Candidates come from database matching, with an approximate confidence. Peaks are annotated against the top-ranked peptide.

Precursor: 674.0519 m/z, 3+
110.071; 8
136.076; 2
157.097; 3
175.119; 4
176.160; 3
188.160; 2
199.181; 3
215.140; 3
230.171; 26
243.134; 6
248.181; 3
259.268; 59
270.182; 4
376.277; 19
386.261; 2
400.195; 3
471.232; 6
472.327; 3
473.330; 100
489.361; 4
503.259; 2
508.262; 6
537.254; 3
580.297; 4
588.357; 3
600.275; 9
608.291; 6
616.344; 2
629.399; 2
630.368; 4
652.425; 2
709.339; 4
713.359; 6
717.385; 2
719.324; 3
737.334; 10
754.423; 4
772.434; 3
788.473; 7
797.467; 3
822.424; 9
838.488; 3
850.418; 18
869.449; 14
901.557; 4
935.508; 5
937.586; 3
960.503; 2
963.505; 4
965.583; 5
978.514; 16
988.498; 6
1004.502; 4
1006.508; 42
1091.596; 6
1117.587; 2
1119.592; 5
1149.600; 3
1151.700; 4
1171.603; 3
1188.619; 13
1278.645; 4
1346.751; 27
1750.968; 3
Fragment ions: {"y2": 473.330, "b10": 1006.508, "cleaved tag": 230.171, "y1": 376.277, "a10": 978.514, "b9": 869.449, "immonium H": 110.071, "y5": 788.473, "a11": 1091.596, "b10-H2O": 988.498, "int IE": 243.134, "b11": 1119.592, "b3": 270.182, "b8": 754.423, "y8": 1151.700, "y6": 901.557, "b2": 157.097, "y3": 588.357, "int AGRD": 400.195, "int IE-CO": 215.140, "y14": 1750.968}
Possible identities:
#1 GVIEAAGRDHIIISDPK[TMT6plex]	confident
Elemental formula: C86[13C]4H151N24[15N]O27
Precursor mass error: +1.1 ppm
Explained intensity: 51%
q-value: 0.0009
Neutral mass: 2019.134 Da

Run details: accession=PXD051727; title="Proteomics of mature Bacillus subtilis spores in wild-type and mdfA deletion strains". The sample was prepared from Bacillus subtilis PY79. Sample details: strain: PY79; material: mature spores; extract: high pH reversed-phase peptide fraction; fraction: 2. Peptides were produced with trypsin as the protease. Tandem mass spectra were obtained on Orbitrap Fusion.